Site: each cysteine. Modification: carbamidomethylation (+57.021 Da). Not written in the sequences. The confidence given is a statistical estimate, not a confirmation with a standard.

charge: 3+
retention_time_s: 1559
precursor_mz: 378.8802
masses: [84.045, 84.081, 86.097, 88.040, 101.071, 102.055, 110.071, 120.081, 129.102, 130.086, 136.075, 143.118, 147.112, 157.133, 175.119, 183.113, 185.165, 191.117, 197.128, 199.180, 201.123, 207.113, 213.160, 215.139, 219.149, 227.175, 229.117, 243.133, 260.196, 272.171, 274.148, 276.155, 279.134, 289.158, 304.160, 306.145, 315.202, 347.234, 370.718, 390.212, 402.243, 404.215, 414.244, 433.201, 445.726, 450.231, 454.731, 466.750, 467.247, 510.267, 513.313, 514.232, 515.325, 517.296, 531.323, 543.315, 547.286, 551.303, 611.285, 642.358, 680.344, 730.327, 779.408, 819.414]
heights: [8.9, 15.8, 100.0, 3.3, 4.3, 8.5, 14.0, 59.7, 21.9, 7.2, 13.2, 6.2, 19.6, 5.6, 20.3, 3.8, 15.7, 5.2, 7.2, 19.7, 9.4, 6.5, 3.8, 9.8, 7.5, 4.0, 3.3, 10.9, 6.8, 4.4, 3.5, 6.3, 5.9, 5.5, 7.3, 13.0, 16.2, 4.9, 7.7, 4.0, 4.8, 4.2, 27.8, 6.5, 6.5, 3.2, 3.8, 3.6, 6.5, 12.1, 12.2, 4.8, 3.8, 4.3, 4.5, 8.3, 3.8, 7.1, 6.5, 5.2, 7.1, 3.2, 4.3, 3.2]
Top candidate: LLEVEHPAAR (0.99)
Formula: C50H83N15O15 | Explained intensity: 37% | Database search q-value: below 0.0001 | From protein: T-complex protein 1 subunit alpha (100115577, A0A7M7G490) | Species: Nasonia vitripennis | Observed mass: 1133.619 Da | Order not fixed by the main ion series: P7-A9
Annotated peaks: 84.045: E-H2O immonium | 86.097: L/I immonium | 102.055: E immonium | 110.071: H immonium | 175.119: y1 | 199.180: a2 | 227.175: b2 | 276.155: y5^2+ | 390.212: y7^2+ | 414.244: y4 | 445.726: y8-H2O^2+ | 454.731: y8^2+ | 551.303: y5 | 680.344: y6 | 779.408: y7

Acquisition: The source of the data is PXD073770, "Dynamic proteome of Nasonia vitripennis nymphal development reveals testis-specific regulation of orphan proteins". The sample originates from Nasonia vitripennis. The digestion used trypsin. These spectra were measured on Q Exactive HF.